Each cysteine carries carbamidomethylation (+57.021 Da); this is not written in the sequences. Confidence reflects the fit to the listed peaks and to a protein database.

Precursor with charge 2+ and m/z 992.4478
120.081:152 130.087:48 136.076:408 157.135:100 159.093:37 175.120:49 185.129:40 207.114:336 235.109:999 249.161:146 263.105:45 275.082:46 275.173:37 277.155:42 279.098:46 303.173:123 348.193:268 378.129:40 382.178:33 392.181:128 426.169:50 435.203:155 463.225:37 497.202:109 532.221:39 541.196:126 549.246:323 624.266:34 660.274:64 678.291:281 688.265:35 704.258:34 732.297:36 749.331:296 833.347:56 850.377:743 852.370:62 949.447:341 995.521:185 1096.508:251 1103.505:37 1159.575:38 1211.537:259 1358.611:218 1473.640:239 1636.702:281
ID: YAIYDFDFVTAENCQK [99%]
Modifications: only the fixed ones; Monoisotopic mass: 1982.8720 Da; Mass error: +4.5 ppm; Share of listed intensity explained: 89%; Observed mass: 1982.881 Da
Labelled peaks: 275.173 (y2), 435.203 (y3), 549.246 (y4), 678.291 (y5), 749.331 (y6), 850.377 (y7), 949.447 (y8), 1096.508 (y9), 1211.537 (y10), 1358.611 (y11), 1473.640 (y12), 1636.702 (y13), 235.109 (b2), 348.193 (b3), 130.087 (y1-NH3), 532.221 (y4-NH3), 660.274 (y5-H2O), 732.297 (y6-NH3), 833.347 (y7-NH3), 207.114 (a2), 157.135 (internal-AI-CO), 185.129 (internal-AI), 249.161 (internal-IY-CO), 263.105 (internal-DF), 275.082 (internal-NC), 277.155 (internal-IY), 279.098 (internal-YD), 378.129 (internal-DFD), 392.181 (internal-IYD), 426.169 (internal-YDF), 541.196 (internal-YDFD), 120.081 (imm F), 136.076 (imm Y)

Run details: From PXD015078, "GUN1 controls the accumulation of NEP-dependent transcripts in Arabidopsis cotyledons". Sampled organism(s): Arabidopsis thaliana. The sample: strain: Col-0; genotype: wild type; material: seedlings (cotyledons); treatment: none (no lincomycin); time: 6 days after sowing; extract: soluble protein fraction. For digestion, trypsin was used. Analysis was carried out on Q Exactive.